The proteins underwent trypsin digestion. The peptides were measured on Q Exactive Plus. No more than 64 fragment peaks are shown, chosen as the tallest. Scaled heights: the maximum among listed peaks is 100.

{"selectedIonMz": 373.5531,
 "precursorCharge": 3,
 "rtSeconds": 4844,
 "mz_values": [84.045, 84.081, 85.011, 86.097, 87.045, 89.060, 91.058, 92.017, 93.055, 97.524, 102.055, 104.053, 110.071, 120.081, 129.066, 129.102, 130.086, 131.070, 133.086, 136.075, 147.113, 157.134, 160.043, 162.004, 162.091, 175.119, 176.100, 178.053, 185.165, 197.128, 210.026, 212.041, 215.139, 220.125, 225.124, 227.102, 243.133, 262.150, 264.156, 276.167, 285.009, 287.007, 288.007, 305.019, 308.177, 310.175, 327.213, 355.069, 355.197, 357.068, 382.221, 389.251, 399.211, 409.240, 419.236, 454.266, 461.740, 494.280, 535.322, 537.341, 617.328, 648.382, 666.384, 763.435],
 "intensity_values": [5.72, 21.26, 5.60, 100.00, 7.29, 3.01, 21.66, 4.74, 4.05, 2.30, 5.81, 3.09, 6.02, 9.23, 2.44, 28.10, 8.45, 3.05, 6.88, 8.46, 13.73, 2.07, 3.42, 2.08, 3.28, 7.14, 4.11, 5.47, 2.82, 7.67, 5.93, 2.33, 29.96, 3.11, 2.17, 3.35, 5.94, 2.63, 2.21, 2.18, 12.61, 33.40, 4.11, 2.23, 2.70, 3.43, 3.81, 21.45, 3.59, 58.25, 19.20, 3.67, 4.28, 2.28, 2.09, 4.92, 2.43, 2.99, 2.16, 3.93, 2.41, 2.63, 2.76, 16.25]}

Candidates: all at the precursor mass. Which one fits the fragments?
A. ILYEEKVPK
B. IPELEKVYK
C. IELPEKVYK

Answer: C
b and y ions that find a matching peak: 1 for A, 5 for B and 8 for C.

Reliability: confident
Peak assignments:
84.045  E-H2O immonium
84.081  K-NH3 immonium
86.097  L/I immonium
102.055  E immonium
129.102  y_1-H2O
130.086  y_1-NH3
136.075  Y immonium
147.113  y_1
215.139  a_2
225.124  b_2-H2O
243.133  b_2
310.175  y_2
355.197  int PEK
382.221  y_6++
409.240  y_3
454.266  int PEKV
494.280  y_8-H2O++
537.341  y_4
617.328  int PEKVY
648.382  y_5-H2O
666.384  y_5
763.435  y_6